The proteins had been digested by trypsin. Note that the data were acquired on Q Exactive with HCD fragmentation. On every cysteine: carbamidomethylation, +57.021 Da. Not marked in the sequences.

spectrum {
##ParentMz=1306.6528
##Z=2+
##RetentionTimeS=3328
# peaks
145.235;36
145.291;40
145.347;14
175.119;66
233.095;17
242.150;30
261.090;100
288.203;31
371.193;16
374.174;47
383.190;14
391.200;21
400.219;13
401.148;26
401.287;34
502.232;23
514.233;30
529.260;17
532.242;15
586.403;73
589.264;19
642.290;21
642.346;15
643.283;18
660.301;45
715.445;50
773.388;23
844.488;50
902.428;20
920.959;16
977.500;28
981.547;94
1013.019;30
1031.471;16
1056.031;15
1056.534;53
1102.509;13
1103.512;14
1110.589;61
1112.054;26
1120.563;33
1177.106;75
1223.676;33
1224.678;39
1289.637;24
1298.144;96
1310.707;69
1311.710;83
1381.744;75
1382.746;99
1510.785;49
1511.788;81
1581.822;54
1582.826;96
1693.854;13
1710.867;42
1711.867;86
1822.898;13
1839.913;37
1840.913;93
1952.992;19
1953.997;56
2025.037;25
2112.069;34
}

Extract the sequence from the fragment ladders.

The precursor's neutral mass is 2611.291 Da, given m/z 1306.6528 and charge 2+.

Take water plus a proton (19.018) as the start and read the y series from the C-terminus:
y1 175.119: +156.101 = R
y2 288.203: +113.084 = L/I
y3 401.287: +113.084 = L/I
y5 586.403: +185.116 = possibly G + K
y6 715.445: +129.042 = E
y7 844.488: +129.043 = E
y8 981.547: +137.059 = H
y9 1110.589: +129.042 = E
y10 1223.676: +113.087 = L/I
y11 1310.707: +87.031 = S
y12 1381.744: +71.037 = A
y13 1510.785: +129.041 = E
y14 1581.822: +71.037 = A
y15 1710.867: +129.045 = E
y16 1839.913: +129.046 = E
y17 1952.992: +113.079 = L/I
Last y ion to MH+: 659.31 = an unresolved gap

Series: b; read from: N-terminus; start: a proton (1.007):
b2 261.090: +260.083 = possibly E + M
b3 374.174: +113.084 = L/I
b4 502.232: +128.058 = Q
b5 589.264: +87.032 = S
b6 660.301: +71.037 = A
b7 773.388: +113.087 = L/I
b8 902.428: +129.040 = E
b9 1031.471: +129.043 = E
b10 1102.509: +71.038 = A

Together the steps give [gap 260.083]LQSALEEAEASLEHEE[gap 185.116]LLR, with each open stretch written as its mass. Each L may be isoleucine.

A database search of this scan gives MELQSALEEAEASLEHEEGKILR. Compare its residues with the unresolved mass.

260.083 = ME (calculated 260.083)
185.116 = GK (calculated 185.116)
The whole peptide comes to 2611.280 Da, against 2611.291 measured.

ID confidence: 99%
Matched peaks:
175.119 → y1
233.095 → a2
242.150 → int. LQ
261.090 → b2
288.203 → y2
371.193 → int. ELQ
374.174 → b3
400.219 → int. LQSA
401.287 → y3
502.232 → b4
586.403 → y5
589.264 → b5
642.290 → b6-H2O
660.301 → b6
715.445 → y6
773.388 → b7
844.488 → y7
902.428 → b8
981.547 → y8
1031.471 → b9
1056.031 → y19²⁺
1102.509 → b10
1103.512 → b10 isotope
1110.589 → y9
1223.676 → y10
1224.678 → y10 isotope
1298.144 → precursor-NH3²⁺
1310.707 → y11
1311.710 → y11 isotope
1381.744 → y12
1382.746 → y12 isotope
1510.785 → y13
1511.788 → y13 isotope
1581.822 → y14
1582.826 → y14 isotope
1710.867 → y15
1711.867 → y15 isotope
1839.913 → y16
1952.992 → y17